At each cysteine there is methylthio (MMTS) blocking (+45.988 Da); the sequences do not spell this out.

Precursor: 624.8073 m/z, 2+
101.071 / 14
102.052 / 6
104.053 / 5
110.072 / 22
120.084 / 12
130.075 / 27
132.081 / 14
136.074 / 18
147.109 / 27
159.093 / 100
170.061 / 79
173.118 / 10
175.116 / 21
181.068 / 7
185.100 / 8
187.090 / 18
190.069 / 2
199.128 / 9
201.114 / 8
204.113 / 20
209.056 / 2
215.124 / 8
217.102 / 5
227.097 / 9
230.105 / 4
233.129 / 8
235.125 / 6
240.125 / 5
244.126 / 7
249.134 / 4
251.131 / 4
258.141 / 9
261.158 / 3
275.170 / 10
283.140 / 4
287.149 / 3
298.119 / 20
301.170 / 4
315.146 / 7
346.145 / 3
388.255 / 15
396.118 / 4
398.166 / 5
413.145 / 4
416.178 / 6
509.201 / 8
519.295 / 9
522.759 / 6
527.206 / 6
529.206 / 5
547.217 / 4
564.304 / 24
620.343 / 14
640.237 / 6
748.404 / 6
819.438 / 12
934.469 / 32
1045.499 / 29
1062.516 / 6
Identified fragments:
y_2 +QK	275.170
y_3 +L	388.255
y_4 +M	519.295
y_5 +T	620.343
y_6 +Q	748.404
y_7 +A	819.438
y_8 +D	934.469
y_9 +Q	1062.516
b_2 +WQ	315.146
y_2-NH3	258.141
y_9-NH3	1045.499
y_9-H2O++	522.759
b_2-NH3	298.119
b_3-NH3	413.145
a_2	287.149
int DAQT	416.178
Q immonium	101.071
M immonium	104.053
W immonium	159.093
Ranking: {"WQDAQTMLQK": "99%"}
Chemical formula: C54H85N15O17S
Calculated mass: 1247.5969 Da
Mass error: +2.6 ppm
From protein: Sorting nexin-1 (SNX1, A0A1L1S0C5)
Location: 412-421
Stretches of unproven order: Q9-K10

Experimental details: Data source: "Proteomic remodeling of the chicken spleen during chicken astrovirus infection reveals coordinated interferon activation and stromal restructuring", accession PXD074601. The sample originates from Gallus gallus. Experimental condition: strain: specific-pathogen-free White Leghorn; material: spleen; time: 4 days post-infection. Enzyme: trypsin. Data acquired on Q Exactive.